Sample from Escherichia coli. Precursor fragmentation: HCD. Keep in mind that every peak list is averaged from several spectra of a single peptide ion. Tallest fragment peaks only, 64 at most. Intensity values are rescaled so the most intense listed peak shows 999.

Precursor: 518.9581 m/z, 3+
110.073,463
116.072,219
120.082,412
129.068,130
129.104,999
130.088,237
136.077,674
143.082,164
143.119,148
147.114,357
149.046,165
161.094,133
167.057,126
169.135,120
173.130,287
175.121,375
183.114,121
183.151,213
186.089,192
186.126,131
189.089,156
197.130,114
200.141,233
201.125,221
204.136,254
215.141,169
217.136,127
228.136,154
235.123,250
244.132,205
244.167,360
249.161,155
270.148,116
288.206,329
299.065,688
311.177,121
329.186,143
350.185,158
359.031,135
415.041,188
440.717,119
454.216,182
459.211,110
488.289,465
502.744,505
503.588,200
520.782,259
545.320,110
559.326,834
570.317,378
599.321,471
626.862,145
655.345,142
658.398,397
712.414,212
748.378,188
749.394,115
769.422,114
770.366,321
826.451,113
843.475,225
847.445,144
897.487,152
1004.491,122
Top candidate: GVATQAAGLQSVSPLR
Reliability: 70%
Alternatives: GVATQAALGQSVSPLR (20%); GVATQAAGLQVSSPLR (5%)
What each peak is for the first candidate: 129.104: a2, 175.121: y1, 200.141: a3, 228.136: b3, 288.206: y2, 311.177: b4-H2O, 329.186: b4, 599.321: b7, 658.398: y6, 769.422: b9, 897.487: b10